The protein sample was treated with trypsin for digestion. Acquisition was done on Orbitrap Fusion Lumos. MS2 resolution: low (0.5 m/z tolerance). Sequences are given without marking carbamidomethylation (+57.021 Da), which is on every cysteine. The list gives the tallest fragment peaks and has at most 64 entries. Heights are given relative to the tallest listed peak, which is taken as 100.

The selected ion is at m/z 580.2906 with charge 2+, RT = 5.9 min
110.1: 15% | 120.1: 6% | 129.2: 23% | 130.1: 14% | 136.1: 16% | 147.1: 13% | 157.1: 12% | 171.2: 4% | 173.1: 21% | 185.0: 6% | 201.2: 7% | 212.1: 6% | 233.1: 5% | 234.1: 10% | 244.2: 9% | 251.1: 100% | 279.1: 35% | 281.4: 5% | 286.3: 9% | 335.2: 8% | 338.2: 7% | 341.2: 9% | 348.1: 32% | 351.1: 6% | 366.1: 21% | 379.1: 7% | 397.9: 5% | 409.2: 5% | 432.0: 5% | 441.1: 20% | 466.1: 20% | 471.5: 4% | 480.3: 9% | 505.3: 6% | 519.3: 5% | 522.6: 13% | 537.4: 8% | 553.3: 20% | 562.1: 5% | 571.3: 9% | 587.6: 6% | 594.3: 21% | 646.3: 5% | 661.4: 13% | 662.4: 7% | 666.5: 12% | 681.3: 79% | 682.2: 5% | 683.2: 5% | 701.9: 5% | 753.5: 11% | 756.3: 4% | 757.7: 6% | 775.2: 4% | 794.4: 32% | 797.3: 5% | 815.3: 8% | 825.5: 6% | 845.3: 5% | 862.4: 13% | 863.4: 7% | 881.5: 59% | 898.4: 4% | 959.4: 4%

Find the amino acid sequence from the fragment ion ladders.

Precursor neutral mass is 1158.567 Da (m/z 580.2906, charge state 2+).

In the y series, reading runs from the C-terminus and begins at water plus a proton (19.018):
y1 147.1: +128.1 = K/Q
y3 466.1: +319.0 = a gap consistent with R + Y
y4 537.4: +71.3 = A
y5 594.3: +56.9 = G
y6 681.3: +87.0 = S
y7 794.4: +113.1 = L/I
y8 881.5: +87.1 = S
Step from the last y ion to MH+: 278.1 = a gap consistent with D + Y, or F + M, or M + M(+15.99)

b series from the N-terminal end, starting value H+ (1.007):
b2 279.1: +278.1 = a gap consistent with D + Y, or F + M, or M + M(+15.99)
b3 366.1: +87.0 = S

From these steps alone: (278.1 Da)SLSGA(319.0 Da)(K/Q). Any L could be I.

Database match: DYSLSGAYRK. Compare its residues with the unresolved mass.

DY accounts for the 278.1 gap (calc. 278.090).
YR accounts for the 319.0 gap (calc. 319.164).
The whole peptide comes to 1158.567 Da, against 1158.567 measured.

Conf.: high, 99%
Peak assignments: {"a2": 251.1, "y6": 681.3, "y8": 881.5, "b2": 279.1, "y7": 794.4, "b3-H2O": 348.1, "y5": 594.3, "b3": 366.1, "y3": 466.1, "y8^2": 441.1, "imm(Y)": 136.1, "y1": 147.1, "parent-H2O^2": 571.3, "y6^2": 341.2, "y4": 537.4, "a3": 338.2, "y6 iso1": 682.2, "y4-H2O": 519.3}